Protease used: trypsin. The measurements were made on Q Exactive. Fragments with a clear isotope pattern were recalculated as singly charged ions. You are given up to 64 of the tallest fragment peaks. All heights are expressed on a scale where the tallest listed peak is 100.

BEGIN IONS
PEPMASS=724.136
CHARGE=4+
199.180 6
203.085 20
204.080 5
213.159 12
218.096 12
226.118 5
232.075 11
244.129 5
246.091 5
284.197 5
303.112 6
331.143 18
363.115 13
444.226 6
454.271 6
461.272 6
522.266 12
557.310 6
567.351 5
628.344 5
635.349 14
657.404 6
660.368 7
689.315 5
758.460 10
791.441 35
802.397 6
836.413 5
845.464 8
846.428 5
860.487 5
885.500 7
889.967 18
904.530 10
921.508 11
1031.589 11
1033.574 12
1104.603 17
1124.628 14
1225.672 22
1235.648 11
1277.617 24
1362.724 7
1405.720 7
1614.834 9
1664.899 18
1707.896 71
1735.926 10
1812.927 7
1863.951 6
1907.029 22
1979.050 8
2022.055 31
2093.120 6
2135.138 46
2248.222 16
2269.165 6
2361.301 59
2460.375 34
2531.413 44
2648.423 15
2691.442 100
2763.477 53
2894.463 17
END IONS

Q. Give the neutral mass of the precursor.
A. 2892.515 Da, obtained as 4 × (m/z − 1.00728).

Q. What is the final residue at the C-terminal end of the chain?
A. Lysine, symbol K.

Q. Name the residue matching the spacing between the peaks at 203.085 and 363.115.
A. The separation is 160.030, consistent with cysteine (C) with carbamidomethylation at residue mass 160.031.

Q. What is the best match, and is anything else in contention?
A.
- MAC[+57.0215]AVLLLDKAPTFHH[+57.0215]MQVLVNTVK (confidence 85%)

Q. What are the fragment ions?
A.
y23+: 2691.442
y14+: 1707.896
y20+: 2361.301
y18+: 2135.138
y22+: 2531.413
y21+: 2460.375
y17+: 2022.055
y10+: 1225.672
y16+: 1907.029
b2+: 203.085
internal C[+57.0215]AV: 331.143
y15++: 889.967
y19+: 2248.222
b3+: 363.115
internal VL: 213.159
internal AC[+57.0215]: 232.075
y9+: 1031.589
y11+: 1362.724
y4+: 461.272
internal C[+57.0215]AVL: 444.226
internal AC[+57.0215]A: 303.112
internal AVL: 284.197
internal AC[+57.0215]-CO: 204.080
internal DK: 244.129

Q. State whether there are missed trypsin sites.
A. The number of missed sites is 1: after K10.

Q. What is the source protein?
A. Vitellogenin (NEMVEDRAFT_v1g205229, A7S177), residues 632 to 656.